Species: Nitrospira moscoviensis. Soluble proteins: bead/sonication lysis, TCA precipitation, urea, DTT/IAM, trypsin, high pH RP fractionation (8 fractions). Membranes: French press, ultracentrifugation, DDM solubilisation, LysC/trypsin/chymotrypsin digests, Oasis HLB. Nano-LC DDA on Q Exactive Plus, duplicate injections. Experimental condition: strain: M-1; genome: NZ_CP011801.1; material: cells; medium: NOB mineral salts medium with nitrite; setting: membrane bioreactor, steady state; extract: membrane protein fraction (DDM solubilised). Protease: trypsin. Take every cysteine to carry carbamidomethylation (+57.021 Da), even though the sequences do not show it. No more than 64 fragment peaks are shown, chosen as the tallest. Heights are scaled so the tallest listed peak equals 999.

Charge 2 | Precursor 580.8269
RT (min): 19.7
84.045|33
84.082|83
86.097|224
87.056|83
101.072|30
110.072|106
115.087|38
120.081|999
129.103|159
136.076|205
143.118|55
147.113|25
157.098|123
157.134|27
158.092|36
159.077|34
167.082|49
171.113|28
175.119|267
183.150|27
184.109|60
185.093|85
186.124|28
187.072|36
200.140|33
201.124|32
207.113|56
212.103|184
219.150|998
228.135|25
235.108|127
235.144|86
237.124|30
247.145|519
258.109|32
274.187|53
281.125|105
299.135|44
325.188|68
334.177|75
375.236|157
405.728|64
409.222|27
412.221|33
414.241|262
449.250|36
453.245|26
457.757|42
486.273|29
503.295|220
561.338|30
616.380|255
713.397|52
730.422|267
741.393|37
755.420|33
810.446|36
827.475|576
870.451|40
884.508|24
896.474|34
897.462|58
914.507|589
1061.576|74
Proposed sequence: VFSPNLQTVR - high
Modified residues: none
Theoretical neutral mass: 1159.6350 Da
Error: +3.7 ppm
Intensity explained: 84%
Cleavages seen: 9 of 9
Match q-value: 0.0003
Protein: Large ribosomal subunit protein bL28 (rpmB, A0A0K2GBJ7)
Residues: 28-37
Species: Nitrospira moscoviensis
Precursor neutral mass: 1159.639 Da
Order not fixed by the main ion series: none
Fragment assignments:
m/z 84.045: immonium Q-NH3
m/z 86.097: immonium L/I
m/z 87.056: immonium N
m/z 101.072: immonium Q
m/z 120.081: immonium F
m/z 157.098: int(SP-CO)
m/z 158.092: y1-NH3
m/z 167.082: int(SP-H2O)
m/z 175.119: y1
m/z 184.109: int(PN-CO)
m/z 185.093: int(SP)
m/z 200.140: int(NL-CO)
m/z 201.124: int(TV)
m/z 207.113: int(FS-CO)
m/z 212.103: int(PN)
m/z 219.150: a2
m/z 228.135: int(NL)
m/z 235.108: int(FS)
m/z 247.145: b2
m/z 274.187: y2
m/z 281.125: int(SPN-H2O)
m/z 299.135: int(SPN)
m/z 325.188: int(PNL)
m/z 334.177: b3
m/z 375.236: y3
m/z 405.728: y7-NH3(2+)
m/z 412.221: int(SPNL)
m/z 414.241: y7(2+)
m/z 453.245: int(PNLQ)
m/z 457.757: y8(2+)
m/z 486.273: y4-NH3
m/z 503.295: y4
m/z 616.380: y5
m/z 713.397: y6-NH3
m/z 730.422: y6
m/z 810.446: y7-NH3
m/z 827.475: y7
m/z 914.507: y8
m/z 1061.576: y9